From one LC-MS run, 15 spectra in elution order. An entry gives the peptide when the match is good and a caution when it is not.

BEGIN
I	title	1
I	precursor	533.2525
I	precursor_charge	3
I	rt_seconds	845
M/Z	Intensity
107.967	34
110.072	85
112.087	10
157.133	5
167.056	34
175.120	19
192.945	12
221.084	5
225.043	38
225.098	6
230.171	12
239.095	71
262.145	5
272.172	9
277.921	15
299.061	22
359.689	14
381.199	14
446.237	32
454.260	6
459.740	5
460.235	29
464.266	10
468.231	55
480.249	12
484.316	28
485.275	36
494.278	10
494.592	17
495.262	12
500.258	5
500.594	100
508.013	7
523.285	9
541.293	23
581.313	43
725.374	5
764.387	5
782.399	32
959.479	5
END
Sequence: (+229.16)-HSSPSGHLSHS(+79.97)R (0.80) or (+229.16)-HSSPSGHLS(+79.97)HSR (0.20)
Annotated peaks, assuming the first:
110.072 imm(H)
112.087 imm(R-NH3)
175.120 y_1+
225.098 int(SH)
230.171 intact tag
262.145 b_3-H2O++
359.689 y_6-H3PO4++
381.199 y_3-H3PO4+
454.260 b_2+
460.235 b_7++
468.231 y_4-H3PO4+
480.249 y_9-H3PO4++
500.594 p-H3PO4+++
523.285 b_3-H2O+
541.293 b_3+
581.313 y_5-H3PO4+
725.374 b_5+
764.387 b_6-H2O+
782.399 b_6+
959.479 y_9-H3PO4+

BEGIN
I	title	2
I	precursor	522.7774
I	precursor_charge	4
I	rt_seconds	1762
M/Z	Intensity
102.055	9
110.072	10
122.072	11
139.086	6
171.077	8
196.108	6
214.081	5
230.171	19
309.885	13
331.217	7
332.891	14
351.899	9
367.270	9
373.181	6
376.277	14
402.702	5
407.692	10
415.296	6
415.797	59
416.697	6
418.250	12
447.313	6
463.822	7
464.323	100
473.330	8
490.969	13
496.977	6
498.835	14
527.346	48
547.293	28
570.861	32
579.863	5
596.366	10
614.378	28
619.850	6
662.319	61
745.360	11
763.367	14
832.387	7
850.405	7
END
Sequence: (+229.16)-TSEDTSSGS(+79.97)PPK(+229.16)K(+229.16) (0.99)
Modified residues: a TMT 6/10/11-plex tag on the N-terminus, phosphorylation on S9, a TMT 6/10/11-plex tag on K12 and a TMT 6/10/11-plex tag on K13; Cleavages seen: 10 of 12; Order not shown by the fragments: S7-S9
Annotated peaks:
102.055 imm(E)
230.171 intact tag
309.885 y_4+++
331.217 b_1+
367.270 y_2++
376.277 y_1+
415.797 y_3++
418.250 b_2+
464.323 y_4++
498.835 y_5-H3PO4++
527.346 y_6-H3PO4++
547.293 b_3+
570.861 y_7-H3PO4++
614.378 y_8-H3PO4++
619.850 y_7++
662.319 b_4+
745.360 b_5-H2O+
763.367 b_5+
832.387 b_6-H2O+
850.405 b_6+

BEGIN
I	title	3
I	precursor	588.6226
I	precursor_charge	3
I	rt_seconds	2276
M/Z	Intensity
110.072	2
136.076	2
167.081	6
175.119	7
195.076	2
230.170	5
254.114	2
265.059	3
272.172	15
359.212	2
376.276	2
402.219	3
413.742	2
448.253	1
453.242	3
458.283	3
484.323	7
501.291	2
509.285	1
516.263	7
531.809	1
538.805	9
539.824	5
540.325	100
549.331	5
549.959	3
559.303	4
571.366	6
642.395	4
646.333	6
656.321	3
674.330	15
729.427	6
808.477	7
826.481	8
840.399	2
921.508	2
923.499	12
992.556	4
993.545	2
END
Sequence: (+229.16)-GDNASPS(+79.97)PSGTPLVR (0.98)
Modified residues: a TMT 6/10/11-plex tag on the N-terminus and phosphorylation on S7; Cleavages seen: 8 of 14; Order not shown by the fragments: G1-D2, A4-S5, P6-S7, G10-T11, P12-V14
Annotated peaks:
175.119 y_1+
230.170 intact tag
402.219 b_2+
413.742 y_8++
448.253 y_9-H3PO4++
484.323 y_4+
516.263 b_3+
642.395 y_6+
646.333 a_5+
656.321 b_5-H2O+
674.330 b_5+
729.427 y_7+
808.477 y_8-H2O+
826.481 y_8+
840.399 b_7-H3PO4+
992.556 y_10-H3PO4+

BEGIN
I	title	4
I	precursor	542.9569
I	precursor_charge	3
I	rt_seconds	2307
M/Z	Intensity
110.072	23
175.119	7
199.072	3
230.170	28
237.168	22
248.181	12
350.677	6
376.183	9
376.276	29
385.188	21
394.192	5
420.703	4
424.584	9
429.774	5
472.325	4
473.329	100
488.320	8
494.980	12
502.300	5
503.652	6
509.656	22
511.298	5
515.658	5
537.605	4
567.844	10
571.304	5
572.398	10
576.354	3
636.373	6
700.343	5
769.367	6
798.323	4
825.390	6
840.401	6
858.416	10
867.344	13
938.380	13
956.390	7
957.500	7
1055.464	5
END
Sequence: (+229.16)-NASS(+79.97)ESAVVPK(+229.16) (0.50) or (+229.16)-NAS(+79.97)SESAVVPK(+229.16) (0.45)
Annotated peaks, assuming the first:
230.170 intact tag
237.168 y_2++
376.276 y_1+
473.329 y_2+
571.304 b_4-H3PO4+
572.398 y_3+
700.343 b_5-H3PO4+
798.323 b_5+
858.416 b_7-H3PO4+
867.344 b_6-H2O+
938.380 b_7-H2O+
956.390 b_7+
1055.464 b_8+

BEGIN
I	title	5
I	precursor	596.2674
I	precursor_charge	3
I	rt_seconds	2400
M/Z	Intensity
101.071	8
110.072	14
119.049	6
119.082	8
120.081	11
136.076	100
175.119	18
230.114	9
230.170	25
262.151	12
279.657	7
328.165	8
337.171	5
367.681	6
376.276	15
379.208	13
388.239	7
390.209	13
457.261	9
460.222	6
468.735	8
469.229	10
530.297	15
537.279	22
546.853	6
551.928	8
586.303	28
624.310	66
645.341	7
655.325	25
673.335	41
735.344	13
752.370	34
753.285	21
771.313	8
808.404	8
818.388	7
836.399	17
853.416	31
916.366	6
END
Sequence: (+229.16)-SAS(+79.97)ESYTQSFQSR (0.85) or (+229.16)-SASES(+79.97)YTQSFQSR (0.05)
Modified residues: a TMT 6/10/11-plex tag on the N-terminus and phosphorylation on S3; Cleavages seen: 9 of 12; Order not shown by the fragments: S1-A2, S3-S5
Annotated peaks, assuming the first:
101.071 imm(Q)
120.081 imm(F)
136.076 imm(Y)
175.119 y_1+
230.114 int(TQ)
230.170 intact tag
262.151 y_2+
367.681 y_6-H2O++
388.239 b_2+
390.209 y_3+
457.261 b_3-H3PO4+
537.279 y_4+
586.303 b_4-H3PO4+
624.310 y_5+
673.335 b_5-H3PO4+
735.344 y_6-NH3+
752.370 y_6+
771.313 b_5+
836.399 b_6-H3PO4+
853.416 y_7+
916.366 b_6-H2O+

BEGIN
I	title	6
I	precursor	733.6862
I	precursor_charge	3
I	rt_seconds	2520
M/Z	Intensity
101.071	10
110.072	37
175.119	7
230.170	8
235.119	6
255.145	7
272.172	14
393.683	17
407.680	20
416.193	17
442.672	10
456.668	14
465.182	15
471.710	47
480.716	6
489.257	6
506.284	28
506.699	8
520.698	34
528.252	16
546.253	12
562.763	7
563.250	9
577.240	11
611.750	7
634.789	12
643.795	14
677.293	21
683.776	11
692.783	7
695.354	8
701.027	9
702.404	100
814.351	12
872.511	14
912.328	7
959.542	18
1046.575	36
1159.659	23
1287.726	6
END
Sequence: (+229.16)-S(+79.97)C(+57.02)SMHQLSSGIPVPHPR (0.80) or (+229.16)-SC(+57.02)S(+79.97)MHQLSSGIPVPHPR (0.20)
Annotated peaks, assuming the first:
101.071 imm(Q)
110.072 imm(H)
175.119 y_1+
230.170 intact tag
235.119 int(PH)
255.145 y_2-NH3+
272.172 y_2+
407.680 b_5-H3PO4++
456.668 b_5++
471.710 b_6-H3PO4++
489.257 y_4-NH3+
506.284 y_4+
520.698 b_6++
528.252 b_7-H3PO4++
546.253 b_3-H3PO4+
577.240 b_7++
611.750 b_8-H2O++
643.795 b_10-H3PO4++
677.293 b_4-H3PO4+
683.776 b_10-H2O++
692.783 b_10++
701.027 p-H3PO4+++
702.404 y_6+
814.351 b_5-H3PO4+
872.511 y_8+
912.328 b_5+
959.542 y_9+
1046.575 y_10+
1159.659 y_11+
1287.726 y_12+

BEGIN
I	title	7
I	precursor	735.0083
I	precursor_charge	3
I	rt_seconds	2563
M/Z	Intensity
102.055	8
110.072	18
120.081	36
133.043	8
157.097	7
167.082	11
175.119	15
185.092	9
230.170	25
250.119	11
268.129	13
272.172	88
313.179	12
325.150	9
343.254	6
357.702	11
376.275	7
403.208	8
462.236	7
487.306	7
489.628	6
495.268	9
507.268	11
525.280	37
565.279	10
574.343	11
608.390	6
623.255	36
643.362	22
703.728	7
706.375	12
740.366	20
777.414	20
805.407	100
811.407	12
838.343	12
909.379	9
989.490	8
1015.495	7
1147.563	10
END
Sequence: (+229.16)-LSGSC(+57.02)APSTGFASQPSS(+79.97)PR (0.95)
Modified residues: a TMT 6/10/11-plex tag on the N-terminus, carbamidomethylation on C5 and phosphorylation on S17; Cleavages seen: 11 of 18; Order not shown by the fragments: S2-G3, C5-A6, P7-S8, T9-G10, S13-Q14, P15-S17
Annotated peaks:
120.081 imm(F)
133.043 imm(C(cam))
157.097 int(PS-CO)
167.082 int(PS-H2O)
175.119 y_1+
185.092 int(PS)
230.170 intact tag
272.172 y_2+
343.254 b_1+
487.306 b_3+
525.280 y_5-H3PO4+
574.343 b_4+
623.255 y_5+
740.366 y_7-H3PO4+
777.414 a_6+
805.407 b_6+
811.407 y_8-H3PO4+
838.343 y_7+
909.379 y_8+
989.490 b_8+
1015.495 y_10-H3PO4+
1147.563 b_10+

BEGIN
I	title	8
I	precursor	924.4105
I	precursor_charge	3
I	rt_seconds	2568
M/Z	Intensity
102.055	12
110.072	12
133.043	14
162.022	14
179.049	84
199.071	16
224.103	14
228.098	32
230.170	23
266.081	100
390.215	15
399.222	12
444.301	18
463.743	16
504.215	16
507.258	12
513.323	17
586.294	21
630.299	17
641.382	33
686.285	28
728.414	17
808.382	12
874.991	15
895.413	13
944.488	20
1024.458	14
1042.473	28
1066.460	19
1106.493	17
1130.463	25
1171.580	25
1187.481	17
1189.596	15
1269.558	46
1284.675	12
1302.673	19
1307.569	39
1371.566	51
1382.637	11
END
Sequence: (+229.16)-TLS(+79.97)QSSESGTLPSGPPGHTM(+15.99)EVSC(+57.02) (0.85) or something else (0.15)
Modified residues: a TMT 6/10/11-plex tag on the N-terminus, phosphorylation on S3, oxidation on M20 and carbamidomethylation on C24; Cleavages seen: 7 of 23; Order not shown by the fragments: T1-L2, S3-E7, S8-L11, P12-S13, P15-V22
Annotated peaks:
102.055 imm(E)
110.072 imm(H)
133.043 imm(C(cam))
179.049 y_1+
230.170 intact tag
266.081 y_2+
399.222 int(TLPS)
444.301 b_2+
513.323 b_3-H3PO4+
641.382 b_4-H3PO4+
686.285 y_13++
728.414 b_5-H3PO4+
808.382 b_5-H2O+
895.413 b_6-H2O+
944.488 b_7-H3PO4+
1024.458 b_7-H2O+
1042.473 b_7+
1066.460 y_10-CH4SO+
1130.463 y_10+
1187.481 y_11+
1189.596 b_10-H3PO4+
1269.558 b_10-H2O+
1302.673 b_11-H3PO4+
1307.569 y_13-CH4SO+
1371.566 y_13+
1382.637 b_11-H2O+

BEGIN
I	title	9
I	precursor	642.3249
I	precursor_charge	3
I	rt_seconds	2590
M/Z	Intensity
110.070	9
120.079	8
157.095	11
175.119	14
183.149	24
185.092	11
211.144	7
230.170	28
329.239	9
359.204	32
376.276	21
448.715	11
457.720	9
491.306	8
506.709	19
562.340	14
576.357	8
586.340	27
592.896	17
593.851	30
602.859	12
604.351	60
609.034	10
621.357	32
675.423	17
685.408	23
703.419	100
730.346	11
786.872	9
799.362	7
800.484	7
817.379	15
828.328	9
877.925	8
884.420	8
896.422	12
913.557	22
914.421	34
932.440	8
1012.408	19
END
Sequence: (+229.16)-VTSSVPLPSGGTSS(+79.97)PSR (0.75) or (+229.16)-VTSSVPLPSGGTS(+79.97)SPSR (0.15) or (+229.16)-VTSSVPLPSGGT(+79.97)SSPSR (0.10)
Annotated peaks, assuming the first:
175.119 y_1+
183.149 int(PL-CO)
185.092 int(PS)
211.144 int(PL)
230.170 intact tag
329.239 b_1+
359.204 y_3+
457.720 y_10-H3PO4++
506.709 y_10++
576.357 a_4+
586.340 b_4-H2O+
604.351 b_4+
675.423 a_5+
685.408 b_5-H2O+
703.419 b_5+
730.346 y_8-H3PO4+
817.379 y_9-H3PO4+
828.328 y_8+
913.557 b_7+
1012.408 y_10+

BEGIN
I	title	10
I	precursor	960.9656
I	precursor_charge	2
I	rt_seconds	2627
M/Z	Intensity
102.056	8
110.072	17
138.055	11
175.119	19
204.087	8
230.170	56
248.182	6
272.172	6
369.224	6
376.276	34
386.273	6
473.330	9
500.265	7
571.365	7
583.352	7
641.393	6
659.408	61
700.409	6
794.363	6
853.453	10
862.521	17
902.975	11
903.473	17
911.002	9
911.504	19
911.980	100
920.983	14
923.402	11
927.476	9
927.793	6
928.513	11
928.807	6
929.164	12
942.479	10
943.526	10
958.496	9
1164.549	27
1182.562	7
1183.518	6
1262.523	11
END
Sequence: (+229.16)-RQS(+79.97)SSYEDPWK(+229.16) (0.55) or (+229.16)-RQSS(+79.97)SYEDPWK(+229.16) (0.25) or (+229.16)-RQSSS(+79.97)YEDPWK(+229.16) (0.20)
Annotated peaks, assuming the first:
102.056 imm(E)
230.170 intact tag
376.276 y_1+
386.273 b_1+
583.352 b_3-H3PO4+
641.393 y_3-H2O+
659.408 y_3+
903.473 y_5+
911.980 p-H3PO4++
1164.549 b_8-H3PO4+
1262.523 b_8+

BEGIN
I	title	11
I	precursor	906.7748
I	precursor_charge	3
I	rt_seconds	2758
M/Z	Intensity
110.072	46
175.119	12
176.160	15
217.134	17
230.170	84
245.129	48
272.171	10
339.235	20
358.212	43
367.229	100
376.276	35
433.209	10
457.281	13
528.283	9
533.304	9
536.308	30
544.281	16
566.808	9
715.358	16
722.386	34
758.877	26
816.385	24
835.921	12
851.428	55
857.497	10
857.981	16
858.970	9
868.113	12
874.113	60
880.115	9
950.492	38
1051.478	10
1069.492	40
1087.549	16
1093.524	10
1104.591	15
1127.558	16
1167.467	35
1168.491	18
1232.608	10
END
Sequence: (+229.16)-HPS(+79.97)IETLDSPTGSHVEWC(+57.02)K(+229.16) (0.85) or (+229.16)-HPSIET(+79.97)LDSPTGSHVEWC(+57.02)K(+229.16) (0.10)
Modified residues: a TMT 6/10/11-plex tag on the N-terminus, phosphorylation on S3, carbamidomethylation on C18 and a TMT 6/10/11-plex tag on K19; Cleavages seen: 10 of 18; Order not shown by the fragments: P2-L7, P10-S13
Annotated peaks, assuming the first:
110.072 imm(H)
230.170 intact tag
339.235 a_1+
367.229 b_1+
376.276 y_1+
533.304 b_3-H3PO4+
536.308 y_2+
544.281 b_7++
715.358 y_10++
722.386 y_3+
758.877 y_11++
816.385 b_13++
835.921 b_14-H3PO4++
851.428 y_4+
874.113 p-H3PO4+++
950.492 y_5+
1087.549 b_7+
1104.591 b_8-H3PO4+
1127.558 y_18-H3PO4++

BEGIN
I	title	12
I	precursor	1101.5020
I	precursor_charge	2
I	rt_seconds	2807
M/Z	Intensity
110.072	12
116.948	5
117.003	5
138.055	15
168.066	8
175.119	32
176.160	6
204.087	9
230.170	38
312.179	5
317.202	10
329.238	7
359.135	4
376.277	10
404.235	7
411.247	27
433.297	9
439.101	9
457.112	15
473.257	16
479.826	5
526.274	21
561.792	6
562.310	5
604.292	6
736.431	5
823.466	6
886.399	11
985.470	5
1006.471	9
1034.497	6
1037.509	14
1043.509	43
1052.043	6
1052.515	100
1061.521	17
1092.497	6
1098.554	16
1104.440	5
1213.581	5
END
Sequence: (+229.16)-SSS(+79.97)MSSIDLVSASDDVHR (0.70) or (+229.16)-SSSMS(+79.97)SIDLVSASDDVHR (0.20) or (+229.16)-SSSMSS(+79.97)IDLVSASDDVHR (0.05)
Annotated peaks, assuming the first:
110.072 imm(H)
175.119 y_1+
230.170 intact tag
312.179 y_2+
317.202 b_1+
404.235 b_2+
411.247 y_3+
473.257 b_3-H3PO4+
526.274 y_4+
604.292 b_4-H3PO4+
886.399 y_8+
985.470 y_9+
1006.471 b_8-H3PO4+
1052.515 p-H3PO4++
1092.497 p-H2O++
1098.554 y_10+
1104.440 b_8+
1213.581 y_11+

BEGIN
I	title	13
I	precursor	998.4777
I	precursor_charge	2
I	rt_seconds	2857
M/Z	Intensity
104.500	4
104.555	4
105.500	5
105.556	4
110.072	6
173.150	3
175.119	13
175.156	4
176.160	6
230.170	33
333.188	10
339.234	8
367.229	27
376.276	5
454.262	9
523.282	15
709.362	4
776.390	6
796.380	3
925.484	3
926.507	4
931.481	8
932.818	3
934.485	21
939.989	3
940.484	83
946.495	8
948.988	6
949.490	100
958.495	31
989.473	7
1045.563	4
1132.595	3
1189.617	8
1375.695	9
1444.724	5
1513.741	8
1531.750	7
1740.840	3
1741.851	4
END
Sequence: (+229.16)-HSS(+79.97)WGSVGLGGSLEASR (0.98)
Modified residues: a TMT 6/10/11-plex tag on the N-terminus and phosphorylation on S3; Cleavages seen: 10 of 16; Order not shown by the fragments: G8-L9, G10-E14, A15-S16
Annotated peaks:
110.072 imm(H)
175.119 y_1+
230.170 intact tag
333.188 y_3+
339.234 a_1+
367.229 b_1+
454.262 b_2+
523.282 y_11++
709.362 b_4-H3PO4+
776.390 y_8+
946.495 y_10+
949.490 p-H3PO4++
989.473 p-H2O++
1045.563 y_11+
1132.595 y_12+
1189.617 y_13+
1375.695 y_14+
1444.724 y_15-H3PO4+
1531.750 y_16-H3PO4+

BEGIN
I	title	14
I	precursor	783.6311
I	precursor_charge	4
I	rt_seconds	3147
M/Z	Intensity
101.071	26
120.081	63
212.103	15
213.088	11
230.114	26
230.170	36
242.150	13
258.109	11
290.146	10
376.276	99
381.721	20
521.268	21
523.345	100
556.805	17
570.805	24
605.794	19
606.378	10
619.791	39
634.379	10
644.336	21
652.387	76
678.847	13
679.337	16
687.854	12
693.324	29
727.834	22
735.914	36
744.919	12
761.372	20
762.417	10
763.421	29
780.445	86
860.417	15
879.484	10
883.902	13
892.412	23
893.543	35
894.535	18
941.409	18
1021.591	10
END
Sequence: (+229.16)-RAGAEGSS(+79.97)NVFSM(+15.99)FDQTQIQEFK(+229.16) (0.50) or (+229.16)-RAGAEGS(+79.97)SNVFSM(+15.99)FDQTQIQEFK(+229.16) (0.45)
Annotated peaks, assuming the first:
101.071 imm(Q)
120.081 imm(F)
212.103 int(QT-H2O)
230.114 int(QT)
230.170 intact tag
242.150 int(QI)
258.109 int(QE)
376.276 y_1+
381.721 y_4-H2O++
521.268 b_9-H3PO4++
523.345 y_2+
570.805 b_10-H3PO4++
619.791 b_10++
634.379 y_3-H2O+
644.336 b_11-H3PO4++
652.387 y_3+
687.854 b_12-H3PO4++
693.324 b_11++
727.834 b_12-H2O++
761.372 b_13-H3PO4++
763.421 y_4-NH3+
780.445 y_4+
892.412 b_15-H3PO4++
941.409 b_15++
1021.591 y_6+

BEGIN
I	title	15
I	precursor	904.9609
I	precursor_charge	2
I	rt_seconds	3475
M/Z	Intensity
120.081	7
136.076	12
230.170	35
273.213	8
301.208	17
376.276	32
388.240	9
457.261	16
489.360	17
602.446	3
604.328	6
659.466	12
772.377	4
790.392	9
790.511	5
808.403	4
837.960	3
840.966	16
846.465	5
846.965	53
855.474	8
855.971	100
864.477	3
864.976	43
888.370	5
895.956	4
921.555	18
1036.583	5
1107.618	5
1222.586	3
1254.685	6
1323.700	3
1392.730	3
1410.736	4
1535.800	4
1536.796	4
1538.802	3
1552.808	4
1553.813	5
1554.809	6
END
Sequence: (+229.16)-ASS(+79.97)FADMMGILK(+229.16) (0.99)
Modified residues: a TMT 6/10/11-plex tag on the N-terminus, phosphorylation on S3 and a TMT 6/10/11-plex tag on K12; Cleavages seen: 11 of 11; Order not shown by the fragments: none
Annotated peaks:
120.081 imm(F)
230.170 intact tag
273.213 a_1+
301.208 b_1+
376.276 y_1+
388.240 b_2+
457.261 b_3-H3PO4+
489.360 y_2+
602.446 y_3+
604.328 b_4-H3PO4+
659.466 y_4+
790.392 b_6-H3PO4+
790.511 y_5+
855.971 p-H3PO4++
888.370 b_6+
895.956 p-H2O++
921.555 y_6+
1036.583 y_7+
1107.618 y_8+
1222.586 b_10-H3PO4+
1254.685 y_9+
1323.700 y_10-H3PO4+
1410.736 y_11-H3PO4+

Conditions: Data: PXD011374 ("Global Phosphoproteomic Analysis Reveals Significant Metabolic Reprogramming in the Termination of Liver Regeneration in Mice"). Sample from Mus musculus. Sample details: material: liver; extract: phosphopeptides (IMAC enrichment). Peptides were generated by digestion with trypsin. How were the spectra acquired? On Q Exactive Plus, using HCD.